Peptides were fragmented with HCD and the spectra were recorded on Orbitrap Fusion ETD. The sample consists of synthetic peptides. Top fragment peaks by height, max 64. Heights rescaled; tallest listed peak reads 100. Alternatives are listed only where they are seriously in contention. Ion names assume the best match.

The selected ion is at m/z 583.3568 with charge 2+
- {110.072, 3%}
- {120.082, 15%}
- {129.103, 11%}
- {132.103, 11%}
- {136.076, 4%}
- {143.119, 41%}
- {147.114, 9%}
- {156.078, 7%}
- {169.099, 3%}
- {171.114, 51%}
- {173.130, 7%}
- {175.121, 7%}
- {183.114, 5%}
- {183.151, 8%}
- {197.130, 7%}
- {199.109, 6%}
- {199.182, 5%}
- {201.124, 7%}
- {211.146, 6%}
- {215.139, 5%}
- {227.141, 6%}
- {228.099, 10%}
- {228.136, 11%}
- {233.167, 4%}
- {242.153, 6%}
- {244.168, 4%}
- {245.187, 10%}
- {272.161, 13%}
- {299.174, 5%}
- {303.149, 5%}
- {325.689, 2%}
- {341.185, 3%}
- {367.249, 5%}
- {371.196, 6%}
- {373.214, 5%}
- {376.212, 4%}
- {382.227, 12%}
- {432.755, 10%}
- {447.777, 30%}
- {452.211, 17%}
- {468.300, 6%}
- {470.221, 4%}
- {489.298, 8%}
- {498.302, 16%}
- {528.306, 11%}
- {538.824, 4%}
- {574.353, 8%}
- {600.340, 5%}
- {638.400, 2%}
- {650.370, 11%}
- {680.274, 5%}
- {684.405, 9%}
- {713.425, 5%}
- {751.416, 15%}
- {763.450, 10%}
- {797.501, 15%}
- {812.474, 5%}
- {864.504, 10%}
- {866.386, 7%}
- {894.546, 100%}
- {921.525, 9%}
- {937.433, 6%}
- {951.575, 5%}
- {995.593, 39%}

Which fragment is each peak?
894.546 = y8 | 171.114 = b2 | 143.119 = a2 | 995.593 = y9 | 447.777 = y8^2 | 498.302 = y9^2 | 272.161 = b3 | 528.306 = y5 | 132.103 = y1 | 650.370 = internal PLRPGE | 245.187 = y2 | 921.525 = b9 | 684.405 = y6 | 489.298 = y9-H2O^2 | 574.353 = precursor-H2O^2 | 183.151 = internal PL-CO | 173.130 = internal VT-CO | 201.124 = internal VT | 211.146 = internal PL | 199.109 = internal TP | 468.300 = internal TPLR | 183.114 = internal VT-H2O | 367.249 = internal PLR | 538.824 = y10-H2O^2 | 244.168 = a3 | 638.400 = b6

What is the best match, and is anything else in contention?
AVTPLRPGELL
ID confidence: secure, 98%